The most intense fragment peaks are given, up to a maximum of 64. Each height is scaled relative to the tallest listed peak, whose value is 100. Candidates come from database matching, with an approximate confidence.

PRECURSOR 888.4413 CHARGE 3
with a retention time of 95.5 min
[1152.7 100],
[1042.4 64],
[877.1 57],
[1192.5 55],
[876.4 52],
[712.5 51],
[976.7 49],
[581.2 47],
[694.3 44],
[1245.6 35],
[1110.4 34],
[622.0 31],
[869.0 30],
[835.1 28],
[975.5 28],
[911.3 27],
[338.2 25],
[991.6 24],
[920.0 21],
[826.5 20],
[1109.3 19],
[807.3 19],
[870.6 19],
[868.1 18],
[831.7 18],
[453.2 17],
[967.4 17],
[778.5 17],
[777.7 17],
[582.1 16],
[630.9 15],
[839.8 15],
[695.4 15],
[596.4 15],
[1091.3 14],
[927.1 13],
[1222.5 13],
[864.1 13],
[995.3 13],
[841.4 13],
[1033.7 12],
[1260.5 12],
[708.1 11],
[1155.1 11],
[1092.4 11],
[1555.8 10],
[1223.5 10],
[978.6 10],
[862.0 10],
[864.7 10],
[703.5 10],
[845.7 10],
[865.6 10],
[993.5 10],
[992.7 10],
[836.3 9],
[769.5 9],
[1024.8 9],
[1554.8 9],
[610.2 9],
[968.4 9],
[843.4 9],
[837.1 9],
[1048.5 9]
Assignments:
| m/z | ion |
|---|---|
| 338.2 | y2 |
| 453.2 | y3 |
| 581.2 | y4 |
| 582.1 | y4 isotope |
| 596.4 | b9++ |
| 630.9 | b10-H2O++ |
| 694.3 | y5 |
| 695.4 | y5 isotope |
| 712.5 | b11-H2O++ |
| 807.3 | y6 |
| 835.1 | b13++ |
| 876.4 | b6 |
| 920.0 | b15-H2O++ |
| 975.5 | b7 |
| 976.7 | b16-H2O++ |
| 978.6 | y17++ |
| 993.5 | b17-H3PO4++ |
| 995.3 | y8 |
| 1042.4 | b17++ |
| 1222.5 | y10 |
| 1223.5 | y10 isotope |
| 1245.6 | b20++ |
| 1260.5 | b10-H2O |
| 1554.8 | b12 |
Candidate peptides: {"(+229.16)-T(+79.97)PSLPAVDTSYINTSLIQDYR": "60%", "(+229.16)-TPS(+79.97)LPAVDTSYINTSLIQDYR": "35%"}
Localization is not certain.
From protein: E3 SUMO-protein ligase PIAS1 (PIAS1, O75925)

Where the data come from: Organism: Homo sapiens. The sample: strain: HEK293T; material: cells; extract: phosphopeptide enrichment (Fe-NTA); fraction: 6. The protease used was trypsin. Spectra from Orbitrap Fusion Lumos, fragmentation method CID. Fragment tolerance: 0.5 m/z.